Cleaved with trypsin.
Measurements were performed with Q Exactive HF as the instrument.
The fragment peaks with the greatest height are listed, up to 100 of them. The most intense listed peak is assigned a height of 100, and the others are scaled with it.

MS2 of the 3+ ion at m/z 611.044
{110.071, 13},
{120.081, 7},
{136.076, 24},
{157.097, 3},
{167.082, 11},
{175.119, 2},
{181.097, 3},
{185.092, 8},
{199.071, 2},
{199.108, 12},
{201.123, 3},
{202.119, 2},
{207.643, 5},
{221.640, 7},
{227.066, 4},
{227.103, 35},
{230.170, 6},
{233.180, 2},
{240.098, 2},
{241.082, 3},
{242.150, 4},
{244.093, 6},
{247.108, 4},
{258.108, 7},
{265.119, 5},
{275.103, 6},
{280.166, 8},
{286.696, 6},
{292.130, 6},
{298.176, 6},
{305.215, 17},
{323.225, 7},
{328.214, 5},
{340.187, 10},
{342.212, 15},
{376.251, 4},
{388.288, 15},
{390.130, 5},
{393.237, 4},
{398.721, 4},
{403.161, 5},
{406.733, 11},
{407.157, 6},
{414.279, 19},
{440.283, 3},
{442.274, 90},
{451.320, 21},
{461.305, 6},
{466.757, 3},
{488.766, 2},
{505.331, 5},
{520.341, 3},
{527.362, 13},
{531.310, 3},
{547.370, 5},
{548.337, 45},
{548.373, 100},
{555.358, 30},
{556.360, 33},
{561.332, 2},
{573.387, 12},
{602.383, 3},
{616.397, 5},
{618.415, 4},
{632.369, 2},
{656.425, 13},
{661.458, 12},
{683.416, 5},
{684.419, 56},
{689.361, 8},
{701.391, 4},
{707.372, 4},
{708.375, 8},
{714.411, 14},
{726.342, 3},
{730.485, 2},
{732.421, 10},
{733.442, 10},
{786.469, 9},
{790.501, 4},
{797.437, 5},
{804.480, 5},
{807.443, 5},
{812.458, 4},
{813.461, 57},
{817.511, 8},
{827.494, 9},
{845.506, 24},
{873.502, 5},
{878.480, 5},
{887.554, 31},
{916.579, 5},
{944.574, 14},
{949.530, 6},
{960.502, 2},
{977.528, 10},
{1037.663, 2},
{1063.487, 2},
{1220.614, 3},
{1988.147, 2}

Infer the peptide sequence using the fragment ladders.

Precursor m/z = 611.044, charge = 3+, neutral mass = 1830.110 Da.

y-ion series, C-terminus onward, starting at 19.018 (water plus a proton):
y1 451.320: +432.302 = K(+304.21)
y2 548.373: +97.053 = P
y3 661.458: +113.085 = L/I
y4 790.501: +129.043 = E
y5 887.554: +97.053 = P
What remains between the final y ion and the whole peptide (MH+)? 943.56 = a gap (residues unknown)

We read the b series from the N-terminus, starting from a proton (1.007):
b2 548.337: +547.330 = a gap, perhaps D + K(+304.21)
b4 732.421: +184.084 = a gap, perhaps P + S
b5 845.506: +113.085 = L/I
b6 944.574: +99.068 = V

The steps fix {547.330}{184.084}LVPELPK(+304.21), where a mass stands for residues that they leave open. Mass does not tell L from I, so L stands for either.

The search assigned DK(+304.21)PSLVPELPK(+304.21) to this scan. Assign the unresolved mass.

547.330 = DK(+304.21) (calculated 547.329)
184.084 = PS (calculated 184.085)
Total: 1830.111 Da calculated, 1830.110 Da from the precursor.

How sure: very high, 99%
Identified fragments: {"451.320": "y1+", "548.373": "y2+", "661.458": "y3+", "790.501": "y4+", "887.554": "y5+", "548.337": "b2+", "732.421": "b4+", "845.506": "b5+", "944.574": "b6+", "531.310": "b2-NH3+", "714.411": "b4-H2O+", "827.494": "b5-H2O+", "520.341": "a2+", "817.511": "a5+", "916.579": "a6+", "280.166": "PSL-H2O internal", "298.176": "PSL internal", "340.187": "PEL internal", "305.215": "whole tag"}